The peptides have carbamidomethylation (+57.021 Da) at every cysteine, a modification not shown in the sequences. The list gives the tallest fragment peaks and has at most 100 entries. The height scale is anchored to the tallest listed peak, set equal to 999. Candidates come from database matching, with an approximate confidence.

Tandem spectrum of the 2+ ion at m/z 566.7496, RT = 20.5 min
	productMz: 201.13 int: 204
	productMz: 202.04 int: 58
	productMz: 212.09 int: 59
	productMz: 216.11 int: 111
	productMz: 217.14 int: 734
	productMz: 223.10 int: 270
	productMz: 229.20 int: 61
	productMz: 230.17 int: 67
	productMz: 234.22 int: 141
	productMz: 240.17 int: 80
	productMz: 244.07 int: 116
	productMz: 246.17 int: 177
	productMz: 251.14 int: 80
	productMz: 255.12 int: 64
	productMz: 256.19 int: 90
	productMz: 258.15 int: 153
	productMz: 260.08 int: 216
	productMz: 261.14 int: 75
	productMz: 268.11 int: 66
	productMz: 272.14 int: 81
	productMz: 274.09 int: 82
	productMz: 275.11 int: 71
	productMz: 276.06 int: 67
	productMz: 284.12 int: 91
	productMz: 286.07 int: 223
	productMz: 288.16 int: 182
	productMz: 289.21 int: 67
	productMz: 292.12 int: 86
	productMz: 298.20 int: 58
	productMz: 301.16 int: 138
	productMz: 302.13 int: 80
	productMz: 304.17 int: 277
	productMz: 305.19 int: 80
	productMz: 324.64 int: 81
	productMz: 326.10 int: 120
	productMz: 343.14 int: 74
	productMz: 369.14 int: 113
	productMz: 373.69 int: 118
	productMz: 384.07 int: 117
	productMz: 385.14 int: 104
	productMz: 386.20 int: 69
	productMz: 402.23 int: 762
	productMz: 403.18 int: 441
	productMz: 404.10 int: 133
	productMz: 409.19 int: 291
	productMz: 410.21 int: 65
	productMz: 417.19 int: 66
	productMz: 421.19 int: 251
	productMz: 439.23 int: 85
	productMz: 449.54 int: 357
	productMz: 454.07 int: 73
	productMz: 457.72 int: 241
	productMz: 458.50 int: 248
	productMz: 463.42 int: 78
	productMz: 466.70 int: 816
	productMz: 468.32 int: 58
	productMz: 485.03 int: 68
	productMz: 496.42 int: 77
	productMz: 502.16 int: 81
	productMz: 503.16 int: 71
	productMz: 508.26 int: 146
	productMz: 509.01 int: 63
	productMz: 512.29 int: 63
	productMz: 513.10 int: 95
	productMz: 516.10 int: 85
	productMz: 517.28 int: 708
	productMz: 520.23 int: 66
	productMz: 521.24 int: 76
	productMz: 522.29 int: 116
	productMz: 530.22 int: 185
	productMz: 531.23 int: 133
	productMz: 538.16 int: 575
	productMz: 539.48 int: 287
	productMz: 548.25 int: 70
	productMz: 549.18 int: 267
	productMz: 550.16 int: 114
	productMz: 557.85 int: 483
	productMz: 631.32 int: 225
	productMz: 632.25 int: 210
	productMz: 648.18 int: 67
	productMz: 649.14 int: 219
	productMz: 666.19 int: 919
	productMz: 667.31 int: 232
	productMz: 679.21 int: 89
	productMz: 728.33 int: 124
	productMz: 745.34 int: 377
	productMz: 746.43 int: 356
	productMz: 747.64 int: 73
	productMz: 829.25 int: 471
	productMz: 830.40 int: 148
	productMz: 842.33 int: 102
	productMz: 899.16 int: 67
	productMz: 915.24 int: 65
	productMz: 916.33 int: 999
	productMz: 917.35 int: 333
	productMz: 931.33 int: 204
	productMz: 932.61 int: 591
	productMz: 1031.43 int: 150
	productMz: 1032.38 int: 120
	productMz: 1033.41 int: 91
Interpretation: TDSYQEYAR
Probability correct: 99%
Next best: nothing close
Calculated mass: 1131.4833 Da; Error: +1.2 ppm; Cleavages seen: 7 of 8; Source protein: Plipastatin synthase subunit C (ppsC, P39847); Stretches of unproven order: A8-R9
Labelled peaks: y7 at 916.33; y5 at 666.19; b2 at 217.14; y4 at 538.16; precursor-H2O^2 at 557.85; y6 at 829.25; y7 isotope at 917.35; y3 at 409.19; b3 at 304.17; y5 isotope at 667.31; b3-H2O at 286.07; y2 at 246.17; y8 at 1031.43; y6 isotope at 830.40; y8 isotope at 1032.38; y8^2 at 516.10; y4-NH3 at 521.24; y5-H2O at 648.18; y4-H2O at 520.23; y3 isotope at 410.21

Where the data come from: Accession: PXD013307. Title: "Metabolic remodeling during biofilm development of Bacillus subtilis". Derived from Bacillus subtilis subsp. subtilis NCIB 3610 = ATCC 6051 = DSM 10. Recorded for this sample: strain: NCIB 3610; material: pellicle biofilm cells; time: 28 h. The proteins were cleaved with trypsin. Precursors were fragmented using HCD. MS2 resolution: low (0.5 m/z tolerance).